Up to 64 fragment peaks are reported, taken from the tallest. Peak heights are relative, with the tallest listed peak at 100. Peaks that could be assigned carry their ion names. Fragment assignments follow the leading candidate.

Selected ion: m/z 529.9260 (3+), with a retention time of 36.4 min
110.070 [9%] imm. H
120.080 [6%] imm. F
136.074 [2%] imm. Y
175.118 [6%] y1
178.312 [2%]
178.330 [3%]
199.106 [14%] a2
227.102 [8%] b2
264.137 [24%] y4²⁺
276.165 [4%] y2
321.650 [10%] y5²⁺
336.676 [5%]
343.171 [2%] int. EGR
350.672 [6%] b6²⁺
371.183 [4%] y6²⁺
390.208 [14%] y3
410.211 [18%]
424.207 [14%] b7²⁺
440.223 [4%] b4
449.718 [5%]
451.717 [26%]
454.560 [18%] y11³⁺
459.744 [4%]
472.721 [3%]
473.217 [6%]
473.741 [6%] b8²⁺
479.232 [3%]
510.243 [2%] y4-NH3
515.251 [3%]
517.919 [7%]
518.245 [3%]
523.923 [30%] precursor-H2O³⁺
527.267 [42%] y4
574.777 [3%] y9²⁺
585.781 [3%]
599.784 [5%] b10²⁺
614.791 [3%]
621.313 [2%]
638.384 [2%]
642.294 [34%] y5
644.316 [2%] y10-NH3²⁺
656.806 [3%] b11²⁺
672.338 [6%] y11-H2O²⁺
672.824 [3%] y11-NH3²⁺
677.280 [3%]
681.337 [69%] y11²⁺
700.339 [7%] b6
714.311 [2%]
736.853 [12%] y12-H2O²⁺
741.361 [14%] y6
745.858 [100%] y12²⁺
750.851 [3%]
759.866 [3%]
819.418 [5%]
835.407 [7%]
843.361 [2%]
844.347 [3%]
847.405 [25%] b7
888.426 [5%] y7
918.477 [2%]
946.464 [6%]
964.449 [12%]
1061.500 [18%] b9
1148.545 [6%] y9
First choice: PEGRPYFVDHNTR (confidence 0.99)
Calculated mass: 1586.7590 Da
Precursor mass error: -1.8 ppm
Share of listed intensity explained: 79%
Backbone bonds with an ion: 10 of 12
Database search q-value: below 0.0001
Cleavage: one end was not made by the enzyme
Order taken from the database: G3-R4, P5-Y6

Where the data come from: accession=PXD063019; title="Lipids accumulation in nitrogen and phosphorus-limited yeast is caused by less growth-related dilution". The study covers Yarrowia lipolytica and Rhodotorula toruloides. The sample: strain: IFO0880; material: cells; method: label-free data-dependent acquisition, Orbitrap Fusion Lumos. Proteolysis: trypsin. The technique used to fragment the peptides was HCD.